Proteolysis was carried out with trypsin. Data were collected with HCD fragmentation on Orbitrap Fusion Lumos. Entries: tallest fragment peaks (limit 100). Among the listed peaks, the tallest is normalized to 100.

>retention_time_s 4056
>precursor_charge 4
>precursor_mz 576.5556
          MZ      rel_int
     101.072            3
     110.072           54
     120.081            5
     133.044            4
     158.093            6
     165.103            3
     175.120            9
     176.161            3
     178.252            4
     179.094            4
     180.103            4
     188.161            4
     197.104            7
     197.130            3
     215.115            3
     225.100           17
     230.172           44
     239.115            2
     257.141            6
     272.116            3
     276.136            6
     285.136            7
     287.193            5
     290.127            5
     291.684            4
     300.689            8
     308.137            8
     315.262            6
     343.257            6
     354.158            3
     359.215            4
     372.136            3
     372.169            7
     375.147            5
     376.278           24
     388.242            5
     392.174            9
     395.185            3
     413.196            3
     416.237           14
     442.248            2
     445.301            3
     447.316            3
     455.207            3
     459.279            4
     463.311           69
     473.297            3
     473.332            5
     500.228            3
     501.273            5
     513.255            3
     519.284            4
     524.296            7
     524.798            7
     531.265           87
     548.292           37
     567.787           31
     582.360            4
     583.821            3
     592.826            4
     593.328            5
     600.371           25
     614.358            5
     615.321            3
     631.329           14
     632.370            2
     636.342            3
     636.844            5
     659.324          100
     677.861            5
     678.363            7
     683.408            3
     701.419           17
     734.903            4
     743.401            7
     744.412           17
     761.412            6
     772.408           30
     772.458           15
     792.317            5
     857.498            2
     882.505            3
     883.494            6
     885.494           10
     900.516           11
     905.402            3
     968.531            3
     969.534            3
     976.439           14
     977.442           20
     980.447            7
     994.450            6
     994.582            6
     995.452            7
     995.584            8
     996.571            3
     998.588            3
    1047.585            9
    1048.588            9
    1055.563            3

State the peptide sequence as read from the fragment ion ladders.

With m/z 576.5556 and charge 4+, the precursor has a neutral mass of 2302.193 Da.

y ladder, starting at 19.018 for water plus a proton, read from the C-terminus:
y1 376.278: +357.260 = K(+229.16)
y2 463.311: +87.033 = S
y3 600.371: +137.060 = H
y4 701.419: +101.048 = T
y5 772.458: +71.039 = A
y6 900.516: +128.058 = Q
y7 1047.585: +147.069 = F
Delta (MH+ - last y): 1255.62 = an unassigned stretch

b series from the N-terminal end, starting value H+ (1.007):
b1 287.193: +286.186 = G with the terminal +229.16
b2 416.237: +129.044 = E
b3 531.265: +115.028 = D
b4 659.324: +128.059 = Q
b5 772.408: +113.084 = L/I
b6 885.494: +113.086 = L/I

Between the cleavages of b 885.494 and y 1047.585, by the precursor mass: 371.13 = an unassigned stretch

What the steps support is (tmt)-GEDQLL(371.13 Da)FQATHSK(tmt); they leave the rest open. L = Leu or Ile.

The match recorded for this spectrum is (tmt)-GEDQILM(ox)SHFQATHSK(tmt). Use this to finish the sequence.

The gap of 371.13 is M(ox)SH, calculated 371.126.
Peptide mass: 2302.178 Da (calculated).

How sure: 99%
Fragment ions:
b4 659.324
b3 531.265
y2 463.311
imm H 110.072
whole tag 230.172
b5 772.408
y3 600.371
y1 376.278
y4 701.419
internal-SH 225.100
a5 744.412
y5 772.458
a4 631.329
b2 416.237
y6 900.516
b6 885.494
y7 M+1 1048.588
y7 1047.585
y3++ 300.689
y7++ M+1 524.798
internal-SH-CO 197.104
internal-HF 285.136
y7++ 524.296
internal-SHF 372.169
y6-NH3 883.494
internal-FQ 276.136
internal-HF-CO 257.141
imm F 120.081
a2 388.242
y8++ M+1 593.328
b1 287.193
y9++ M+1 636.844
y3-H2O++ 291.684
y8++ 592.826
y3-H2O 582.360
b7-CH4SO M+1 969.534
y9++ 636.342
y2-H2O 445.301
b8-CH4SO 1055.563
b7-CH4SO 968.531
y4-H2O 683.408
y6-H2O 882.505
internal-SHFQ 500.228
internal-HFQ 413.196
imm Q 101.072
internal-SHF-H2O 354.158
internal-M(ox)SH 372.136
b3-H2O 513.255
y8-H2O++ 583.821
internal-TH 239.115
a6 857.498
y6-NH3++ 442.248